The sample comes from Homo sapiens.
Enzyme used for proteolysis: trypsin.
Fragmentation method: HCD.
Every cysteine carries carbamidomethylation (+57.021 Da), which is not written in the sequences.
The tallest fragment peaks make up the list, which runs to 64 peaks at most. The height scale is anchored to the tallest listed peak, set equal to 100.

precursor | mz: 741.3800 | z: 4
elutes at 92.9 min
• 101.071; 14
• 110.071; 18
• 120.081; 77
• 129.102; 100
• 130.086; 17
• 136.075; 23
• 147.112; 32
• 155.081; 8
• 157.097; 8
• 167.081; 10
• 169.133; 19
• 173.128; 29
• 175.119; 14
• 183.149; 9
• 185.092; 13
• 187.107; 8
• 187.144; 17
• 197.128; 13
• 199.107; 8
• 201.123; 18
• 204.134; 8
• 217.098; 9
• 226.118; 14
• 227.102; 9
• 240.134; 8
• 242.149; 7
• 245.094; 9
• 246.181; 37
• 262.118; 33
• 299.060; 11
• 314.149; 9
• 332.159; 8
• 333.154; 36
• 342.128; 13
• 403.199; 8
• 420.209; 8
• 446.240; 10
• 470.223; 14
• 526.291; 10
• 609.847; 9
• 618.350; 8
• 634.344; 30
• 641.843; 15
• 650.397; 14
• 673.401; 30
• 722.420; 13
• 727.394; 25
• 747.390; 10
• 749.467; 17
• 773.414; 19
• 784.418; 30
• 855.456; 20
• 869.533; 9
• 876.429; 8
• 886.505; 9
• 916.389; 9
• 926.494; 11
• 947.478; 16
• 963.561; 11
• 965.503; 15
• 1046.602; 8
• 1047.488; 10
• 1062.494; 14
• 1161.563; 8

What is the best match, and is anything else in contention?
FNALKVPVPEDKYTAQVDAEEKEDVK (prob. 99%)

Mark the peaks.
147.112,y1
246.181,y2
618.350,y5
747.390,y6
876.429,y7
947.478,y8
1062.494,y9
1161.563,y10
1047.488,y18 2+
262.118,b2
333.154,b3
446.240,b4
673.401,b6
869.533,b8
634.344,b17 3+
129.102,y1-H2O
130.086,y1-NH3
245.094,b2-NH3
342.128,int. PED
470.223,int. PEDK
101.071,immonium Q
120.081,immonium F
136.075,immonium Y

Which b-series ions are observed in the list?
b2, b3, b4, b6, b8 and b17.